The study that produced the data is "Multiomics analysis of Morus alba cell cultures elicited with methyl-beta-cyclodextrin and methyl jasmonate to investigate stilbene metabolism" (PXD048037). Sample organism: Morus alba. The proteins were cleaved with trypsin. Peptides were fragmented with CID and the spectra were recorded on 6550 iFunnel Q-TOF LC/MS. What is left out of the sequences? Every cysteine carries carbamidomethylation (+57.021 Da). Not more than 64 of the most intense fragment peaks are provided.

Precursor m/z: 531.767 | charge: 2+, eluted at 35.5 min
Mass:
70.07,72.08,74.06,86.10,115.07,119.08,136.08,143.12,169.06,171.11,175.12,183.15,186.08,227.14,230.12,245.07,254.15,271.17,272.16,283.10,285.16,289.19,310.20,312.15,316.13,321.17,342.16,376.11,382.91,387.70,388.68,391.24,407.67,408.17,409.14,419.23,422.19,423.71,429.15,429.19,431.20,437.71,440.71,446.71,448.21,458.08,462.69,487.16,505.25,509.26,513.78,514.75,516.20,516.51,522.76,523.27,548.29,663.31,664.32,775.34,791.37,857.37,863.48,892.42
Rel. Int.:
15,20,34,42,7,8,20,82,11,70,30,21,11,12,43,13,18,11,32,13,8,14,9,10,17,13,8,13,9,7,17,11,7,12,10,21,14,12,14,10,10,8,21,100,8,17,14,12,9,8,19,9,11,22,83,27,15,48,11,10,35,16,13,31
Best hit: GLTQDEMLR
Assignment confidence: firm, 99%
Modifications: none
Bond coverage: 5 of 8
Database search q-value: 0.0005
Protein: GDSL esterase/lipase (L484_027679, W9RCN6)
Residues: 25-33
Residues the ladder does not order: G1-L2, E6-L8
Interpreted peaks:
175.12	y1+
548.29	y4+
663.31	y5+
791.37	y6+
892.42	y7+
446.71	y7++
171.11	b2+
272.16	b3+
437.71	y7-H2O++
254.15	b3-H2O+
143.12	a2+
522.76	precursor-H2O++
230.12	internal TQ
74.06	imm. T
86.10	imm. L/I